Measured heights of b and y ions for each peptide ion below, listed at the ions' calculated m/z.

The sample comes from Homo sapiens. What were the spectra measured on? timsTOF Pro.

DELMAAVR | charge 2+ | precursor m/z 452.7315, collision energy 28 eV
```
| 245.077 | 76 | (b2)
| 274.187 | 40 | (y2)
| 345.224 | 43 | (y3)
| 416.262 | 61 | (y4)
| 489.201 | 32 | (b4)
| 547.302 | 100 | (y5)
| 660.386 | 42 | (y6)
```

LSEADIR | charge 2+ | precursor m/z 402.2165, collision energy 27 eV
```
| 288.203 | 74 | (y2)
| 403.230 | 26 | (y3)
| 474.267 | 32 | (y4)
| 603.310 | 100 | (y5)
| 690.342 | 90 | (y6)
```

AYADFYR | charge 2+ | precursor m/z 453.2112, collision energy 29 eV
```
| 235.108 | 7 | (b2)
| 306.145 | 6 | (b3)
| 338.182 | 8 | (y2)
| 485.251 | 38 | (y3)
| 600.278 | 29 | (y4)
| 671.315 | 100 | (y5)
| 834.378 | 17 | (y6)
```

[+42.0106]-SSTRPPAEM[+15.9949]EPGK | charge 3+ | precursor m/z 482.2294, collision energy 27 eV
```
| 217.082 | 86 | (b2)
| 370.190 | 45 | (b7++)
| 434.712 | 66 | (b8++)
| 577.265 | 43 | (y5)
| 614.803 | 82 | (y11++)
| 621.277 | 45 | (b11++)
| 649.788 | 79 | (b12++)
| 706.308 | 49 | (y6)
| 739.373 | 76 | (b7)
| 777.345 | 47 | (y7)
| 868.416 | 100 | (b8)
```

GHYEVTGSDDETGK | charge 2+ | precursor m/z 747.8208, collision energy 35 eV
```
| 358.151 | 81 | (b3)
| 434.225 | 100 | (y4)
| 487.194 | 61 | (b4)
| 586.262 | 23 | (b5)
| 664.278 | 42 | (y6)
| 687.310 | 59 | (b6)
| 744.331 | 52 | (b7)
| 751.310 | 58 | (y7)
| 808.332 | 87 | (y8)
| 831.363 | 39 | (b8)
| 909.380 | 74 | (y9)
| 946.390 | 53 | (b9)
| 1008.448 | 78 | (y10)
| 1061.417 | 63 | (b10)
| 1137.491 | 68 | (y11)
| 1291.507 | 54 | (b12)
| 1300.554 | 83 | (y12)
```